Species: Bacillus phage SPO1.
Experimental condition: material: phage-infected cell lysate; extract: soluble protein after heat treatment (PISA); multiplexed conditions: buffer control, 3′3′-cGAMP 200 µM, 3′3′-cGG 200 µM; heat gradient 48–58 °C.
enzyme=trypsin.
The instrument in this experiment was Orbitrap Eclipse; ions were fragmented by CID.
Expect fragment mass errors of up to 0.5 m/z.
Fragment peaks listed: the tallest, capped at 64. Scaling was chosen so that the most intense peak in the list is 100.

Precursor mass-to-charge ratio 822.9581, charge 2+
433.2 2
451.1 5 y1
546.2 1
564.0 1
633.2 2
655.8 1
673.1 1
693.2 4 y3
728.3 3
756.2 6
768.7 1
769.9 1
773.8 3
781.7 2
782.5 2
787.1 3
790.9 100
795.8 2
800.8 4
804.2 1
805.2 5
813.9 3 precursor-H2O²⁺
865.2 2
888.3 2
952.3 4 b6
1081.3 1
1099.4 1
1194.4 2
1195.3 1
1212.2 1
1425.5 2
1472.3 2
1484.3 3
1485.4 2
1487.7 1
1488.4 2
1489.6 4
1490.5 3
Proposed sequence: [+304.2071]-QLSGM[+15.9949]DELK[+304.2071]
Chance of being right: 99%
Modifications: a TMTpro tag on the N-terminus, oxidation on M5 and a TMTpro tag on K9
Theoretical neutral mass: 1643.9050 Da
Error: -2.0 ppm
Share of listed intensity explained: 9%
Bonds covered: 2 of 8
Peptide ends: one end was not made by the enzyme